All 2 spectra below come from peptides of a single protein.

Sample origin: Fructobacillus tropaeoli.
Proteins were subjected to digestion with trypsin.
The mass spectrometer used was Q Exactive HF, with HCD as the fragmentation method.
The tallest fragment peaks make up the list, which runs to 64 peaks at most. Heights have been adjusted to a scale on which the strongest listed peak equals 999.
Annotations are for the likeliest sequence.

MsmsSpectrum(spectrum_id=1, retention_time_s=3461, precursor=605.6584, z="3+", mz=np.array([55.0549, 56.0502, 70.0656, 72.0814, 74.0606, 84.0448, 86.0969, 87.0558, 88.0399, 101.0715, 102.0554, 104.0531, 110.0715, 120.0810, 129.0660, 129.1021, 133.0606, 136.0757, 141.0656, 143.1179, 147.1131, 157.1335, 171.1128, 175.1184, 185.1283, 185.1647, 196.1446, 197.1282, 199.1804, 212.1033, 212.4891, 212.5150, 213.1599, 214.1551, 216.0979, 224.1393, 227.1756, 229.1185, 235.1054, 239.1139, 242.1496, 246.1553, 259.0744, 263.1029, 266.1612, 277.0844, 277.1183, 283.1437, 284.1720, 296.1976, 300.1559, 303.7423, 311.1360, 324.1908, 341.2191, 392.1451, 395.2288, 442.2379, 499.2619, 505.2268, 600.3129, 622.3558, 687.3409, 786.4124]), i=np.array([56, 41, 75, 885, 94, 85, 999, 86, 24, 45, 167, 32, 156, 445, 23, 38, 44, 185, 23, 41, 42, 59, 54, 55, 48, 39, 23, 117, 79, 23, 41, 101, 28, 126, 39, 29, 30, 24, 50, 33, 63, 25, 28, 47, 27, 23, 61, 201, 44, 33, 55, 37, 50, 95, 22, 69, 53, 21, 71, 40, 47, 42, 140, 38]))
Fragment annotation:
* 147.11 = y1
* 74.06 = y1++
* 284.17 = y2
* 442.24 = y4
* 499.26 = y5
* 600.31 = y6
* 687.34 = y7
* 786.41 = y8
* 242.15 = b2
* 341.22 = b3
* 129.10 = y1-H2O
* 266.16 = y2-H2O
* 224.14 = b2-H2O
* 324.19 = b3-NH3
* 395.23 = b4-NH3
* 622.36 = b6-H2O
* 101.07 = a1
* 214.16 = a2
* 143.12 = int. VA-CO
* 157.13 = int. AL-CO
* 171.11 = int. VA
* 185.13 = int. AL
* 185.16 = int. LV-CO
* 213.16 = int. LV
* 216.10 = int. TGG
* 229.12 = int. LD
* 239.11 = int. TH
* 263.10 = int. DF
* 277.12 = int. FE
* 300.16 = int. ALD
* 392.15 = int. DFE
* 505.23 = int. LDFE
* 72.08 = immonium V
* 84.04 = immonium E-H2O
* 86.10 = immonium L/I
* 88.04 = immonium D
* 102.06 = immonium E
* 110.07 = immonium H
* 120.08 = immonium F
Top candidate: QLVALDFELVSTGGTHK
Reliability: 99%

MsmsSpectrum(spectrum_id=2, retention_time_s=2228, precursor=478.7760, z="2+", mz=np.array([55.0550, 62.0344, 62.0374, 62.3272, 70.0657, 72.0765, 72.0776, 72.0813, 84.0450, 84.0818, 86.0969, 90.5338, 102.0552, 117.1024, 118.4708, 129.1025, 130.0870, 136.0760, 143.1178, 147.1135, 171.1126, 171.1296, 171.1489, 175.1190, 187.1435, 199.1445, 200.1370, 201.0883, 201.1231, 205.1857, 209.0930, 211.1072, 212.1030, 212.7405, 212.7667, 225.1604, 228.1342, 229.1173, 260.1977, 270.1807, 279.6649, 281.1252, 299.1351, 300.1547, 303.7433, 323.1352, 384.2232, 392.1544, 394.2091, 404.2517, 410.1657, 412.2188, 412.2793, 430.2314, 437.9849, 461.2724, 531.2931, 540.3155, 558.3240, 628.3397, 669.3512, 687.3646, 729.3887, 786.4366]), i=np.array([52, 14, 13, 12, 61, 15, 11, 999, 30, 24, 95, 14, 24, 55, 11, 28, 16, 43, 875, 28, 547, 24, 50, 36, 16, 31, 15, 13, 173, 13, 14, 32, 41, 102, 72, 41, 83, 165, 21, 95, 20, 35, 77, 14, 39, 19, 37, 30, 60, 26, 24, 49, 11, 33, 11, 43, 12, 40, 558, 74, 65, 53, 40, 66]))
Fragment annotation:
* 147.11 = y1
* 260.20 = y2
* 404.25 = y4
* 461.27 = y5
* 558.32 = y6
* 279.66 = y6++
* 687.36 = y7
* 786.44 = y8
* 171.11 = b2
* 270.18 = b3
* 129.10 = y1-H2O
* 130.09 = y1-NH3
* 540.32 = y6-H2O
* 669.35 = y7-H2O
* 143.12 = a2
* 171.15 = int. VV-CO
* 199.14 = int. VV
* 201.12 = int. SI
* 211.11 = int. VE-H2O
* 212.10 = int. PGG
* 229.12 = int. VE
* 299.14 = int. PGGS
* 412.22 = int. PGGSI
* 70.07 = immonium P
* 72.08 = immonium V
* 84.05 = immonium E-H2O
* 84.08 = immonium K-NH3
* 86.10 = immonium L/I
* 102.06 = immonium E
Top candidate: AVVEPGGSIK
Reliability: 99%

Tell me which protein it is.
Bifunctional purine biosynthesis protein PurH (purH, A0A3F3H2U7).

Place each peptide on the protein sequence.
QLVALDFELVSTGGTHK (20-36), AVVEPGGSIK (474-483).

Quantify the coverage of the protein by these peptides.
Covered residues: 27/508 (5%).